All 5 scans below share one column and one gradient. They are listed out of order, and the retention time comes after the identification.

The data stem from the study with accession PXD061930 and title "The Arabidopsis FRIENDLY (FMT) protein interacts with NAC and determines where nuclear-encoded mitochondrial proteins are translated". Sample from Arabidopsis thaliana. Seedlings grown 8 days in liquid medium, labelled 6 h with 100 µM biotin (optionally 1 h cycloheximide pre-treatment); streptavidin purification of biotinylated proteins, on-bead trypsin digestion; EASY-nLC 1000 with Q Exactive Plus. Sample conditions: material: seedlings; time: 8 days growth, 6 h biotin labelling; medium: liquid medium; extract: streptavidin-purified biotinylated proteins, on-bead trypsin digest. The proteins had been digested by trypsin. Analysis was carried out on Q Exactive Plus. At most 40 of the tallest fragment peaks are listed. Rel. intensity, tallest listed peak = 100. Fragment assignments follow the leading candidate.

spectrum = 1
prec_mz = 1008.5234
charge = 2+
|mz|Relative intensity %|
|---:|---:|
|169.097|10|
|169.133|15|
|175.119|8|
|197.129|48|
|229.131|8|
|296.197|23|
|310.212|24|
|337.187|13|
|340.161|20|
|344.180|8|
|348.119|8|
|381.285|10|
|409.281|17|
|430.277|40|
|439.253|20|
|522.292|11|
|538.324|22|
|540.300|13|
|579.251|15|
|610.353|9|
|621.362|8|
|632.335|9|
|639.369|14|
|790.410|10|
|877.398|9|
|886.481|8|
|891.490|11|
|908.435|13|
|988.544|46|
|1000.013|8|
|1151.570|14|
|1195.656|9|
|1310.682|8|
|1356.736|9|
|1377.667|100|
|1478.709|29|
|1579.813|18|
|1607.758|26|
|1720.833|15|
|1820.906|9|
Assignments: 175.119 = y1 +R | 430.277 = y4 +AIA | 632.335 = y6 +SN(+0.98) | 1151.570 = y11 | 1377.667 = y13 +PE | 1478.709 = y14 +T | 1607.758 = y15 +E | 1720.833 = y16 +L | 197.129 = b2 +VP | 296.197 = b3 +V | 409.281 = b4 +L | 538.324 = b5 +E | 639.369 = b6 +T | 229.131 = y2-NH3 | 621.362 = b6-H2O | 169.133 = a2 | 381.285 = a4 | 1000.013 = parent-NH3++ | 310.212 = PVL internal | 344.180 = LET internal | 439.253 = PVLE internal | 540.300 = PVLET internal
Likeliest peptide: VPVLETPEGSVFESN(+0.98)AIAR
Chance of being right: 0.90
RT (min): 119.9

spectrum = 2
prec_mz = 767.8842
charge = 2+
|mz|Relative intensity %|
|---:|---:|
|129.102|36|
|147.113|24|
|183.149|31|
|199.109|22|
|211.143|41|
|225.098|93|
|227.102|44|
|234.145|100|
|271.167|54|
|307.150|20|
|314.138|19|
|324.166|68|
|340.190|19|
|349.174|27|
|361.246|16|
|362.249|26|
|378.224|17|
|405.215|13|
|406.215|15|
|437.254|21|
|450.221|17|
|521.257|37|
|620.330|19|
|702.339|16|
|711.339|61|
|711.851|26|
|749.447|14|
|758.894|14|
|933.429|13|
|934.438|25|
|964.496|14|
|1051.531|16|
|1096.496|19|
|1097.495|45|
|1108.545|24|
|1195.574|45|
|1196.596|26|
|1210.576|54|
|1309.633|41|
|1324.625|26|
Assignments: 147.113 = y1 +K | 234.145 = y2 +S | 349.174 = y3 +N(+0.98) | 450.221 = y4 +T | 521.257 = y5 +A | 620.330 = y6 +V | 964.496 = y10 | 1051.531 = y11 +S | 1108.545 = y12 +G | 1195.574 = y13 +S | 1324.625 = y14 +E | 711.339 = y15++ +P | 211.143 = b2 +LP | 340.190 = b3 +E | 129.102 = y1-H2O | 702.339 = y15-H2O++ | 183.149 = a2 | 199.109 = PE-CO internal | 227.102 = PE internal | 314.138 = PES internal
Likeliest peptide: LPESGSSSGLVATN(+0.98)SK
Chance of being right: 0.99
RT (min): 62.4

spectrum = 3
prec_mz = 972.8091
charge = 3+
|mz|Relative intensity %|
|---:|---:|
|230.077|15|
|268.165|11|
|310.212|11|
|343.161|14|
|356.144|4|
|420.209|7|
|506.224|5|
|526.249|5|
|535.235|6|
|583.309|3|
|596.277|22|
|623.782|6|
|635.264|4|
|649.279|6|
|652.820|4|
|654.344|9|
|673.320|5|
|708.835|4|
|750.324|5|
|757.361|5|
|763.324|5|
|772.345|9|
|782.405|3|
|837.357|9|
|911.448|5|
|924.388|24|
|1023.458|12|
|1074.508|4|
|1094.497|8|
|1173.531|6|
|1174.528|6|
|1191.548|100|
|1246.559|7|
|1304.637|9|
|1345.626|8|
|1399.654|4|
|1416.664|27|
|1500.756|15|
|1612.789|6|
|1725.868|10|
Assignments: 420.209 = y4 | 535.235 = y5 +N(+0.98) | 649.279 = y6 +N | 750.324 = y7 +T | 837.357 = y8 +S | 924.388 = y9 +S | 1023.458 = y10 +V | 1094.497 = y11 +A | 1191.548 = y12 +P | 596.277 = y12++ | 1304.637 = y13 +I | 652.820 = y13++ | 1500.756 = y15 +PV | 230.077 = b2 +DN | 343.161 = b3 +L | 506.224 = b4 +Y | 635.264 = b5 +E | 763.324 = b6 +Q | 1246.559 = b10 | 623.782 = b10++ | 1345.626 = b11 +V | 673.320 = b11++ | 1416.664 = b12 +A | 708.835 = b12++ | 757.361 = b13++ +P | 1612.789 = b14 +V | 1725.868 = b15 +I | 1173.531 = y12-H2O | 1174.528 = y12-NH3 | 268.165 = VAP internal | 310.212 = PVI internal | 356.144 = PEE internal | 526.249 = PEEVA internal
Likeliest peptide: DNLYEQKPEEVAPVIPAVSSTNN(+0.98)GESK
Chance of being right: 0.98
RT (min): 102.6

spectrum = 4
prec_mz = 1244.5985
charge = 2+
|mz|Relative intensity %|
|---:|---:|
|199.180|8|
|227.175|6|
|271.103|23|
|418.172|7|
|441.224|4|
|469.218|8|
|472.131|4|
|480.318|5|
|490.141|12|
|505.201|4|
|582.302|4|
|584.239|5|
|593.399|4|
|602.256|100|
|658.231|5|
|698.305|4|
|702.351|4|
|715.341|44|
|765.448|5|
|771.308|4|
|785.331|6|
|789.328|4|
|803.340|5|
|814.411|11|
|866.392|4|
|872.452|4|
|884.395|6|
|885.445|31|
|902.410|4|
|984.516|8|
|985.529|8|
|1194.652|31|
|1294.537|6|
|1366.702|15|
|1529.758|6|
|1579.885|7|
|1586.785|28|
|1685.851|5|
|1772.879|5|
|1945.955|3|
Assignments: 271.103 = y2 +HD | 418.172 = y3 +F | 505.201 = y4 +S | 602.256 = y5 +P | 715.341 = y6 +L | 814.411 = y7 +V | 885.445 = y8 +A | 984.516 = y9 +V | 1194.652 = y11 +PL | 1366.702 = y13 +GD | 1529.758 = y14 +Y | 1586.785 = y15 +G | 1685.851 = y16 +V | 1772.879 = y17 +S | 227.175 = b2 +LL | 803.340 = b8 | 902.410 = b9 +V | 1294.537 = b13 | 698.305 = b7-H2O | 785.331 = b8-H2O | 884.395 = b9-H2O | 199.180 = a2 | 469.218 = PSFH internal | 480.318 = PLVAV internal | 593.399 = PLVAVL internal
Likeliest peptide: LLSDDGDSVGYGDPLVAVLPSFHD
Chance of being right: 0.99
RT (min): 138.3

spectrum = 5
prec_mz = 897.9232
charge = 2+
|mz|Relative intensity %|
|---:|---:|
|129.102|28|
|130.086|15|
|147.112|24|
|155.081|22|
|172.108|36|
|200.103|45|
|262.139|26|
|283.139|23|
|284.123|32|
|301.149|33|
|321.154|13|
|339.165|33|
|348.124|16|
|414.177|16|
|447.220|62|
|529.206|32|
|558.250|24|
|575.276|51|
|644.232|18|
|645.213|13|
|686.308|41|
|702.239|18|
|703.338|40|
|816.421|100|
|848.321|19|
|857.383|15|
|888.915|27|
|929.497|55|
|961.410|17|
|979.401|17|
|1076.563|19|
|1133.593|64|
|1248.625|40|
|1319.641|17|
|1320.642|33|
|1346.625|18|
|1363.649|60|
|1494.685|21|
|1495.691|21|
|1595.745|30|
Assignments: 147.112 = y1 +K | 262.139 = y2 +D | 447.220 = y4 +GQ | 575.276 = y5 +Q | 703.338 = y6 +Q | 816.421 = y7 +L | 929.497 = y8 +I | 1076.563 = y9 +F | 1133.593 = y10 +G | 1248.625 = y11 +D | 1363.649 = y12 +N(+0.98) | 1494.685 = y13 +M | 1595.745 = y14 +T | 200.103 = b2 +QA | 301.149 = b3 +T | 129.102 = y1-H2O | 130.086 = y1-NH3 | 558.250 = y5-NH3 | 686.308 = y6-NH3 | 1346.625 = y12-NH3 | 283.139 = b3-H2O | 284.123 = b3-NH3 | 414.177 = b4-H2O | 529.206 = b5-H2O | 644.232 = b6-H2O | 645.213 = b6-NH3 | 702.239 = b7-NH3 | 848.321 = b8-H2O | 961.410 = b9-H2O | 172.108 = a2 | 888.915 = parent-H2O++ | 348.124 = TMN(+0.98) internal | 1495.691 = y13 iso1
Likeliest peptide: QATMN(+0.98)DGFILQQGQDK
Chance of being right: 0.99
RT (min): 95.8